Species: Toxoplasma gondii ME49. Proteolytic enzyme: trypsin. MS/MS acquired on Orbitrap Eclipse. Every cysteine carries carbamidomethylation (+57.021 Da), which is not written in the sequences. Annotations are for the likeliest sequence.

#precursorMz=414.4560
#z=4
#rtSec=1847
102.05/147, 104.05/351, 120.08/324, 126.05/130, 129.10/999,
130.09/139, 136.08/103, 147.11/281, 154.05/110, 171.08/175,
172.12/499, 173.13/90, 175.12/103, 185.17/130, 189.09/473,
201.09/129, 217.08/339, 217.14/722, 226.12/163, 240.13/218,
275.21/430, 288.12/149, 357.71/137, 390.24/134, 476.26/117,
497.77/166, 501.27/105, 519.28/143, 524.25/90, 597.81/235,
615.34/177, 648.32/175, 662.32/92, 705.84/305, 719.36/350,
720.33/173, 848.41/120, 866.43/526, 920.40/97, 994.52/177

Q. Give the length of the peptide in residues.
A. 14 residues in total.

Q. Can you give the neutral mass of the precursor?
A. The value is 1653.795 Da, the product of (m/z − 1.00728) and 4.

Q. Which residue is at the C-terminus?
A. K, lysine.

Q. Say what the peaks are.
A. 102.05 -> immonium E, 104.05 -> immonium M, 120.08 -> immonium F, 129.10 -> y1-H2O+, 130.09 -> y1-NH3+, 147.11 -> y1+, 189.09 -> int(SE-CO), 201.09 -> int(EA), 217.08 -> int(SE), 217.14 -> a2+, 275.21 -> y2+, 288.12 -> int(SEA), 390.24 -> y3+, 497.77 -> y8++, 501.27 -> y4-H2O+, 519.28 -> y4+, 597.81 -> y10++, 648.32 -> y5+, 662.32 -> y11++, 705.84 -> y12++, 719.36 -> y6+, 848.41 -> y7-H2O+, 866.43 -> y7+, 994.52 -> y8+

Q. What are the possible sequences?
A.
1. MISEAEKFAEEDKK (near certain)

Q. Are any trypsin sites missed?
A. 2, located after K7 and K13.